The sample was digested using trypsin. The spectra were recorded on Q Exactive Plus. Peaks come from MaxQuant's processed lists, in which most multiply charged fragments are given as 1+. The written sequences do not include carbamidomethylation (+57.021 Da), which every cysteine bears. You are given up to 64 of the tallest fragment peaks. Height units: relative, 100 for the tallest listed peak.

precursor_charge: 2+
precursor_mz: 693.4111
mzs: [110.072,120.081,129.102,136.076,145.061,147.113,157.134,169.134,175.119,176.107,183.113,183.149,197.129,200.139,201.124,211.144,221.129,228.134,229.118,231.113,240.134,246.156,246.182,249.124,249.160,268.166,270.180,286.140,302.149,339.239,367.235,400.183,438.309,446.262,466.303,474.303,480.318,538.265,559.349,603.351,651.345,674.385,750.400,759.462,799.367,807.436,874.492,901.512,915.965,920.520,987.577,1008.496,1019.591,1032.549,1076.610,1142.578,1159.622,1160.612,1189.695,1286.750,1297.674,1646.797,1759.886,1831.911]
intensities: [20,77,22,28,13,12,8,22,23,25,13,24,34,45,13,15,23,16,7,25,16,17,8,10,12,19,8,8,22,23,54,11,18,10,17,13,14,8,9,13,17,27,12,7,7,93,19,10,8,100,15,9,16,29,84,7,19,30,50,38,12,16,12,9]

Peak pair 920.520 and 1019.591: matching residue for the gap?
Spacing 99.071 -> valine (V), residue mass 99.068.

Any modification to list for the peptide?
No, none to report.

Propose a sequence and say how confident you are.
* VPLGVIGVIYEAR, probability 0.99

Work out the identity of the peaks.
Y immonium 136.076, a2 169.134, y1 175.119, int PL-28 183.149, b2 197.129, int PL 211.144, y2 246.156, int PLG 268.166, int LGV 270.180, a4 339.239, b4 367.235, a5 438.309, b5 466.303, int PLGVI 480.318, y4 538.265, y5 651.345, y7 807.436, y8 920.520, y9 1019.591, y10 1076.610, y11 1189.695, y12 1286.750

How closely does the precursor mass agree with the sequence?
The calculated m/z equals 693.4112; accordingly, the error equals -0.1 ppm.

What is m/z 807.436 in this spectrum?
m/z 807.436 represents y7, namely the last 7 residues (GVIYEAR), charge 1+.